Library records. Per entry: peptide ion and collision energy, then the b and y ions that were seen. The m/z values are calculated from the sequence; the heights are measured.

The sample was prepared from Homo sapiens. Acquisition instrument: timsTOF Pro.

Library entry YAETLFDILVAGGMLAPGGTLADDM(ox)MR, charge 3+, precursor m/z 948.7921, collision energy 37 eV
590.260 100 y11^2+
683.249 76 y5
754.286 79 y6
840.381 60 y17^2+
867.370 49 y7
953.461 93 b8
1025.439 82 y9
1082.460 80 y10
1179.513 46 y11
1236.651 41 b11
1350.694 51 b13

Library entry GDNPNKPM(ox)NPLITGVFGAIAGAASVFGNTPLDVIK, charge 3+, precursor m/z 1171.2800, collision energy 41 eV
260.197 81 y2
474.292 95 y4
684.429 51 y6
785.477 100 y7
956.541 7 y9
1012.517 98 b20^2+
1076.546 66 b22^2+
1103.609 33 y10
1202.678 24 y11
1289.710 39 y12
1414.705 30 b29^2+
1431.784 8 y14

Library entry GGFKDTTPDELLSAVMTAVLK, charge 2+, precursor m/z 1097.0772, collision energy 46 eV
390.214 43 b4
606.288 34 b6
662.391 52 y6
707.336 100 b7
919.416 31 b9
1048.458 43 b10
1432.695 30 b14